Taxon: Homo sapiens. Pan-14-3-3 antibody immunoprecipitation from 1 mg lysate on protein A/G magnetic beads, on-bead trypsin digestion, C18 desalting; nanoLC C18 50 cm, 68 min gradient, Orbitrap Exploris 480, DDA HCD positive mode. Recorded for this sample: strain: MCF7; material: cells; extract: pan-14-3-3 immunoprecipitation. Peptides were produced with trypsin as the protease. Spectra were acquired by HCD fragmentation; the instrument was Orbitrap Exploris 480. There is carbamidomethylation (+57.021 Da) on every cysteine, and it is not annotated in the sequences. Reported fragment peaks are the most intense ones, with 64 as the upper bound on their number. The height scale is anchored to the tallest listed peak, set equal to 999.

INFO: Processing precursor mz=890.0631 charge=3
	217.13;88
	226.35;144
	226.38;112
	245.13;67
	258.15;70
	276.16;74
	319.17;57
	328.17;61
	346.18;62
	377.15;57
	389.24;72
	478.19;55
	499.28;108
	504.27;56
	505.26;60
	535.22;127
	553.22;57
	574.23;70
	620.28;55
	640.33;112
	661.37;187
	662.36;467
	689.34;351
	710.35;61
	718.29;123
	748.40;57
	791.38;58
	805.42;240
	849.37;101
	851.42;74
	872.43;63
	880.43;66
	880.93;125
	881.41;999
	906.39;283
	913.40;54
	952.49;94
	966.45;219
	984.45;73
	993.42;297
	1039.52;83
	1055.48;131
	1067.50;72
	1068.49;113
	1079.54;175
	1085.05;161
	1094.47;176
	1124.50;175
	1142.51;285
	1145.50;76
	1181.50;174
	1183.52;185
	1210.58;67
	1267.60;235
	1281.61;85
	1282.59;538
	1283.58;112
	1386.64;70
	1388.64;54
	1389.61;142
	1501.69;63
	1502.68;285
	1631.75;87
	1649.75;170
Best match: FSDSHPELAASPFTSTSGCPSWSGR
Conf.: very high, 99%
Other contenders: -
Modified residues: only the fixed ones | Formula: C115H166N32O40S | Monoisotopic mass: 2667.1660 Da | Error: +0.6 ppm | Matched intensity: 27%
Assigned peaks:
	217.13;88 unknown
	226.35;144 unknown
	226.38;112 unknown
	245.13;67 unknown
	258.15;70 unknown
	276.16;74 unknown
	319.17;57 y3
	328.17;61 internal PFT-18
	346.18;62 internal PFT
	377.15;57 unknown
	389.24;72 unknown
	478.19;55 unknown
	499.28;108 unknown
	504.27;56 unknown
	505.26;60 y4
	535.22;127 unknown
	553.22;57 unknown
	574.23;70 b5
	620.28;55 b12^2
	640.33;112 unknown
	661.37;187 unknown
	662.36;467 unknown
	689.34;351 y6
	710.35;61 unknown
	718.29;123 unknown
	748.40;57 unknown
	791.38;58 unknown
	805.42;240 unknown
	849.37;101 y7
	851.42;74 unknown
	872.43;63 unknown
	880.43;66 unknown
	880.93;125 unknown
	881.41;999 unknown
	906.39;283 y8
	913.40;54 b8
	952.49;94 unknown
	966.45;219 unknown
	984.45;73 b9
	993.42;297 y9
	1039.52;83 unknown
	1055.48;131 b10
	1067.50;72 unknown
	1068.49;113 unknown
	1079.54;175 unknown
	1085.05;161 unknown
	1094.47;176 y10
	1124.50;175 b11-18
	1142.51;285 b11
	1145.50;76 unknown
	1181.50;174 y11
	1183.52;185 unknown
	1210.58;67 unknown
	1267.60;235 unknown
	1281.61;85 unknown
	1282.59;538 unknown
	1283.58;112 unknown
	1386.64;70 b13
	1388.64;54 unknown
	1389.61;142 unknown
	1501.69;63 unknown
	1502.68;285 unknown
	1631.75;87 unknown
	1649.75;170 unknown
Likely also present: KFGYVDFESAEDLEK (2+), giving y3 389.24, y4 504.27, b6 710.35, y7 791.38, y9 1067.50, b13 1501.69